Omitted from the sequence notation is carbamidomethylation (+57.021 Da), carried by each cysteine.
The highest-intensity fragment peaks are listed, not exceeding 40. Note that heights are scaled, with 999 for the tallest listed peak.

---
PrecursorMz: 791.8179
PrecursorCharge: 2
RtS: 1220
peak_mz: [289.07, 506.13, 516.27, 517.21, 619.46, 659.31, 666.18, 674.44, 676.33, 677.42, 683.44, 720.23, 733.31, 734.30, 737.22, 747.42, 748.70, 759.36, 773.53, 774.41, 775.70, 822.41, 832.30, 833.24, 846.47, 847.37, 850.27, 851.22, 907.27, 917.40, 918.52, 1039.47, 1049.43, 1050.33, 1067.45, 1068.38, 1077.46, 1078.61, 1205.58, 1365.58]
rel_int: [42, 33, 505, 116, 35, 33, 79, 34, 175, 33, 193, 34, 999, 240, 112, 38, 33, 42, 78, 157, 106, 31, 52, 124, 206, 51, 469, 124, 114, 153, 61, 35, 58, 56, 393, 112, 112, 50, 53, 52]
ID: GCCQCAIGCPSNAK - confident, 99%
Modifications: only the fixed ones
Formula: C59H99N21O22S4
Calculated mass: 1581.6156 Da
Mass error: +3.5 ppm
Share of listed intensity explained: 88%
Bond coverage: 8 of 13
Source protein: Uncharacterized GMC-type oxidoreductase Rv0492c (Rv0492c, P9WMV7)
Position in protein: 308-321
Explained peaks:
| m/z | ion |
|---|---|
| 506.13 | b4 |
| 516.27 | y5 |
| 517.21 | y5 isotope |
| 659.31 | y6-NH3 |
| 666.18 | b5 |
| 674.44 | y12-H2O^2 |
| 676.33 | y6 |
| 677.42 | y6 isotope |
| 683.44 | y12^2 |
| 720.23 | b6-NH3 |
| 733.31 | y7 |
| 734.30 | y7 isotope |
| 737.22 | b6 |
| 822.41 | a7 |
| 832.30 | b7-H2O |
| 833.24 | b7-NH3 |
| 846.47 | y8 |
| 847.37 | y8 isotope |
| 850.27 | b7 |
| 851.22 | b7 isotope |
| 907.27 | b8 |
| 917.40 | y9 |
| 918.52 | y9 isotope |
| 1049.43 | b9-H2O |
| 1067.45 | b9 |
| 1068.38 | b9 isotope |
| 1077.46 | y10 |
| 1078.61 | y10 isotope |
| 1205.58 | y11 |

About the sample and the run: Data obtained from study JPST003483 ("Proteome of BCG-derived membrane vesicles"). Species of origin: Mycobacterium tuberculosis variant bovis BCG. Sample details: strain: BCG; material: membrane vesicles; extract: SDS-PAGE in-gel tryptic digest. Digestion: trypsin. Acquisition instrument: LTQ Orbitrap Velos Pro. The fragment scans are low resolution (about ±0.5 m/z).